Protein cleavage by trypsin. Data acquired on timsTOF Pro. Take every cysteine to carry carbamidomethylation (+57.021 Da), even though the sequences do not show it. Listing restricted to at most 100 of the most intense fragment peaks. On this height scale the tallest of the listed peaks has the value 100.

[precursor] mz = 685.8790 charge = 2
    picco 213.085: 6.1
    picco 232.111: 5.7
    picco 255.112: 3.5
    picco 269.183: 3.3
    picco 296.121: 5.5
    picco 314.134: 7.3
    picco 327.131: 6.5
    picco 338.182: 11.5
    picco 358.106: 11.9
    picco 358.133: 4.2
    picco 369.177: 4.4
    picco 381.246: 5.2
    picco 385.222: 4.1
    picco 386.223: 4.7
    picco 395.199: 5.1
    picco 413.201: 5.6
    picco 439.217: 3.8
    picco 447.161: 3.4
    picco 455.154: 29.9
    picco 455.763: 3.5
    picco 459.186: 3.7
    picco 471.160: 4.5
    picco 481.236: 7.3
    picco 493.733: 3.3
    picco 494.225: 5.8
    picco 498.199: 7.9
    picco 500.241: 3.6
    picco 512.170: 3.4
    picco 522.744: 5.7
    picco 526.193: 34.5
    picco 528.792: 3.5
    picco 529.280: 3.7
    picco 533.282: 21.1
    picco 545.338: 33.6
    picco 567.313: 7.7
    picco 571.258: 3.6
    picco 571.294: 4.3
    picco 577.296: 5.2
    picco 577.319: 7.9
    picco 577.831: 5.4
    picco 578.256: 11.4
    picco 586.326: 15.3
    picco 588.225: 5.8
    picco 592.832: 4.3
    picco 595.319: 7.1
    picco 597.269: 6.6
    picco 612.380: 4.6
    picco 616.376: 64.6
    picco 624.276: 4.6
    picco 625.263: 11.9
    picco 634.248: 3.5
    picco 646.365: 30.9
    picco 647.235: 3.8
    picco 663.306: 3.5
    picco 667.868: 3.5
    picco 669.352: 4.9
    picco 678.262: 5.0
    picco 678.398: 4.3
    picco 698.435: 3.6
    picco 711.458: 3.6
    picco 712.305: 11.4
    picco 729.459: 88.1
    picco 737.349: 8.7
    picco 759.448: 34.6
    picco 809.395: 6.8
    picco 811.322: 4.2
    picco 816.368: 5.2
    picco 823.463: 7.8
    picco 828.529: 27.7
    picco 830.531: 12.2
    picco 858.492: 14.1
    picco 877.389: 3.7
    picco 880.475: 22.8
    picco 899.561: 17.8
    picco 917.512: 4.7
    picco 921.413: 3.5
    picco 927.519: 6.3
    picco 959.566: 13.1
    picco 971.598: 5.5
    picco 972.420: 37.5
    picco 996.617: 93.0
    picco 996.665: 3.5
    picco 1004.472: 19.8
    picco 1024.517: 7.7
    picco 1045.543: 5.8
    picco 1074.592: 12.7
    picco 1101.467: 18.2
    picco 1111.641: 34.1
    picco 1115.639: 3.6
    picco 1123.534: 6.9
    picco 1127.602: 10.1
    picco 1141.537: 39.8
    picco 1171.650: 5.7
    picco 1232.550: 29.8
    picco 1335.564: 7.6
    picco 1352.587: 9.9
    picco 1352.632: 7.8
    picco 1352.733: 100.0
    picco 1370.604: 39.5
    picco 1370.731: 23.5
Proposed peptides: {"QMDPAVIAGIISR": "99%"}
Modified residues: none; Molecular formula: C59H103N17O18S; Error: +3.4 ppm; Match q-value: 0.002; Neutral mass: 1369.743 Da
Labelled peaks: 545.338 = y5; 616.376 = y6; 729.459 = y7; 828.529 = y8; 899.561 = y9; 996.617 = y10; 1111.641 = y11; 358.106 = b3-NH3; 455.154 = b4-NH3; 526.193 = b5-NH3; 624.276 = b6-H2O; 625.263 = b6-NH3; 232.111 = a2; 381.246 = internal-PAVI